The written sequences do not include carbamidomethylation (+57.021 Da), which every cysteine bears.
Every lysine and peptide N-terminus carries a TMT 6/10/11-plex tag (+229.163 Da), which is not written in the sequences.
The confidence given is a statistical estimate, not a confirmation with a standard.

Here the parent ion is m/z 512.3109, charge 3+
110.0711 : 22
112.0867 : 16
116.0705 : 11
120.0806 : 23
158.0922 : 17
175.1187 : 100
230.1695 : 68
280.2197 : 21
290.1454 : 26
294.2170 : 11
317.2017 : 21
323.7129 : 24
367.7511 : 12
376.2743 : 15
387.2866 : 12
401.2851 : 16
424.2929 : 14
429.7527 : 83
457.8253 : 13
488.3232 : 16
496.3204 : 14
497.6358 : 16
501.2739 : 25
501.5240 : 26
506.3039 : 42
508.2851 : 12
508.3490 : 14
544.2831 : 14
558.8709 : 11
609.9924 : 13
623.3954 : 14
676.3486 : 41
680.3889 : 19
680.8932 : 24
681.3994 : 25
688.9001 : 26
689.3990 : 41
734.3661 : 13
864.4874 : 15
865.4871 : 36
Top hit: KTILTTEDR
Estimated confidence: near certain
Alternative assignments: none in contention
Formula: C61[13C]8H121N15[15N]2O21
Cleavages seen: 7 of 8
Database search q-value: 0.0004
Protein's organism: Mus musculus
Precursor neutral mass: 1533.911 Da
Stretches of unproven order: T2-I3
Fragment matches: y1+ at 175.1187, y2+ at 290.1454, y6+ at 734.3661, b1++ at 294.2170, b3++ at 401.2851, b4++ at 457.8253, b5++ at 508.3490, b6++ at 558.8709, b7++ at 623.3954, y1-NH3+ at 158.0922, parent-H2O+++ at 506.3039, immonium R-NH3 at 112.0867, whole tag at 230.1695

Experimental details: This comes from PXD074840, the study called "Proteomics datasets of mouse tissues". Source species: Mus musculus. Experimental condition: strain: C57BL/6N; sex: male and female mixed in TMT set. For digestion, trypsin was used. Data were collected with HCD fragmentation on Orbitrap Exploris 240.